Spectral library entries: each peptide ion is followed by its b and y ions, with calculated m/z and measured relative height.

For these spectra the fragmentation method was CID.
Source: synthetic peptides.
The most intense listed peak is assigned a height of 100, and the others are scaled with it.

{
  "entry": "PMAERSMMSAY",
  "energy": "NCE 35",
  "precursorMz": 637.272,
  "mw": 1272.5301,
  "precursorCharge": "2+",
  "mz_array": [182.081,229.101,253.118,293.144,300.138,336.660,340.150,402.181,429.180,467.701,471.191,487.707,511.217,523.226,546.735,585.281,602.231,672.313,689.263,803.354,845.364,934.394,974.407,1021.426,1045.444,1092.464,1176.485],
  "intensity_array": [7,12,16,1,7,1,13,9,13,21,12,2,56,3,100,14,4,8,4,42,11,74,9,26,53,33,9],
  "ion": ["y1","b2","y2","b5^2","b3","b6^2","y3","b7^2","b4","b8^2","y4","y8^2","b9^2","y9^2","b10^2","b5","y5","b6","y6","b7","y7","b8","y8","b9","y9","b10","y10"]
}

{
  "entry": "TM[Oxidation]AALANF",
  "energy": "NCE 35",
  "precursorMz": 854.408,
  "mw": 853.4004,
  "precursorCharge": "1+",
  "mz_array": [280.129,320.127,351.166,391.165,464.250,504.249,535.287,575.286,606.325,689.329,753.360],
  "intensity_array": [3,8,8,22,12,64,12,100,44,81,5],
  "ion": ["y2","b3","y3","b4","y4","b5","y5","b6","y6","b7","y7"]
}

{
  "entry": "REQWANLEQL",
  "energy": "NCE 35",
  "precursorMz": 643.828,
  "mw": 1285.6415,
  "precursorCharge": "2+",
  "mz_array": [260.160,286.151,389.203,414.210,449.730,502.287,514.251,578.281,600.289,616.330,671.326,687.367,785.369,873.446,898.453,1001.505,1027.496,1155.554],
  "intensity_array": [24,6,13,17,11,13,56,100,28,35,41,9,33,6,72,2,70,6],
  "ion": ["y2","b2","y3","b3","b7^2","y4","b8^2","b9^2","b4","y5","b5","y6","b6","y7","b7","y8","b8","b9"]
}

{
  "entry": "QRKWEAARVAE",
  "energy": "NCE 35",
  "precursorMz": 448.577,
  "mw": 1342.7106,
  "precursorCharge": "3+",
  "mz_array": [148.060,219.098,285.167,300.174,308.674,318.166,364.696,373.196,400.214,413.262,435.733,466.235,474.267,513.783,530.283,545.304,563.317,598.836,599.341,608.333,616.341,728.384,745.384,931.463],
  "intensity_array": [10,6,4,13,3,1,15,1,69,19,4,6,12,7,13,94,7,21,31,7,100,3,22,4],
  "ion": ["y1","y2","b2","b4^2","y6^2","y3","b5^2","y7^2","b6^2","b3","b7^2","y8^2","y4","b8^2","y9^2","y5","b9^2","b10^2","b4","y10^2","y6","b5","y7","y8"]
}

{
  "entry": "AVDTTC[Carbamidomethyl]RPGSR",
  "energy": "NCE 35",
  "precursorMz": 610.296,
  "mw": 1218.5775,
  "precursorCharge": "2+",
  "mz_array": [286.140,416.225,417.206,467.730,525.243,572.326,574.777,804.367,1045.473],
  "intensity_array": [2,23,6,100,8,2,5,15,4],
  "ion": ["b3","y4","y7^2","y8^2","y9^2","y5","y10^2","b7","b10"]
}

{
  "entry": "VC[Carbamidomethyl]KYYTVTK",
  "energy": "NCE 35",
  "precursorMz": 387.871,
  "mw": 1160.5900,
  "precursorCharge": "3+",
  "mz_array": [147.113,224.642,248.160,260.106,306.174,347.229,357.668,448.277,451.753,508.250,531.768,551.265,611.340,714.328,774.403],
  "intensity_array": [1,2,4,4,2,8,3,15,15,2,100,1,3,1,3],
  "ion": ["y1","y4^2","y2","b2","y5^2","y3","b5^2","y4","y7^2","b8^2","y8^2","b4","y5","b5","y6"]
}

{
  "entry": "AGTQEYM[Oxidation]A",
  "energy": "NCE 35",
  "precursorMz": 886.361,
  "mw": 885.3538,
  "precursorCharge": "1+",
  "mz_array": [358.172,400.154,487.215,529.196,650.278,657.255,758.303,797.313,815.324],
  "intensity_array": [8,14,15,10,79,15,20,100,11],
  "ion": ["b4","y3","b5","y4","b6","y5","y6","b7","y7"]
}

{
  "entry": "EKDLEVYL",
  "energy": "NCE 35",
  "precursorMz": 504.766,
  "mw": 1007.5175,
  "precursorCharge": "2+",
  "mz_array": [243.632,258.145,295.165,357.687,373.172,394.234,439.219,440.245,486.256,523.276,615.298,636.360,714.367,751.387,877.430,879.482],
  "intensity_array": [2,1,100,2,4,26,34,16,38,11,12,1,40,4,34,1],
  "ion": ["b4^2","b2","y2","b6^2","b3","y3","b7^2","y7^2","b4","y4","b5","y5","b6","y6","b7","y7"]
}

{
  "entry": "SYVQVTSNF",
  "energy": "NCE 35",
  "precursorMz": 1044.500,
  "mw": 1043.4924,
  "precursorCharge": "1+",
  "mz_array": [350.171,367.161,468.209,478.230,567.277,577.298,678.346,695.336,765.378,794.404,879.421,957.468],
  "intensity_array": [10,3,10,21,15,65,66,39,26,19,100,2],
  "ion": ["b3","y3","y4","b4","y5","b5","b6","y6","b7","y7","b8","y8"]
}

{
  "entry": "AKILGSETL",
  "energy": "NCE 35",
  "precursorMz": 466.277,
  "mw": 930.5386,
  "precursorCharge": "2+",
  "mz_array": [132.102,200.139,233.150,313.223,362.192,400.729,426.307,430.758,449.224,483.329,506.246,570.361,619.330,699.404,732.414,800.451],
  "intensity_array": [4,12,15,13,12,23,100,8,13,13,69,21,17,15,17,71],
  "ion": ["y1","b2","y2","b3","y3","b8^2","b4","y8^2","y4","b5","y5","b6","y6","b7","y7","b8"]
}

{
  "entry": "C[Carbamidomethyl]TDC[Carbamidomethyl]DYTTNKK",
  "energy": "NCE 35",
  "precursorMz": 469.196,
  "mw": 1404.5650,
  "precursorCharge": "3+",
  "mz_array": [195.129,262.086,275.208,296.177,377.113,377.708,389.251,435.222,490.298,515.237,572.751,591.346,623.274,630.237,652.170,754.409,815.233],
  "intensity_array": [6,6,3,10,10,100,6,23,29,45,87,32,19,16,55,3,6],
  "ion": ["y3^2","b2","y2","y5^2","b3","y6^2","y3","y7^2","y4","y8^2","y9^2","y5","y10^2","b10^2","b5","y6","b6"]
}

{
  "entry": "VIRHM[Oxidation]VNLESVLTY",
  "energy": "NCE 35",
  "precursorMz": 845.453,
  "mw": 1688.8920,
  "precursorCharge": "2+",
  "mz_array": [283.129,369.261,396.213,433.737,490.279,506.320,554.800,582.313,598.316,647.850,653.355,661.326,704.392,711.356,739.377,752.424,754.916,795.919,824.440,866.466,979.551,1108.593,1195.625,1294.694,1321.646,1407.778],
  "intensity_array": [2,2,2,2,4,2,16,3,19,56,4,2,100,2,2,6,93,2,2,4,8,13,4,16,3,5],
  "ion": ["y2","b3","y3","b7^2","b8^2","b4","b9^2","y5","b10^2","b11^2","b5","y11^2","b12^2","y6","y12^2","b6","b13^2","y13^2","y7","b7","b8","b9","b10","b11","y11","b12"]
}

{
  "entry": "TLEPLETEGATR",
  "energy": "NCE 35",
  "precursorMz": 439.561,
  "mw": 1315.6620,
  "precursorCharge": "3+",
  "mz_array": [215.139,267.138,317.661,344.182,347.204,382.183,404.225,487.251,533.268,551.772,554.318,608.314,634.315,683.361,784.409],
  "intensity_array": [52,6,48,21,15,6,100,9,67,42,18,3,12,64,12],
  "ion": ["b2","y5^2","y6^2","b3","y3","y7^2","y4","y9^2","y5","y10^2","b5","y11^2","y6","b6","b7"]
}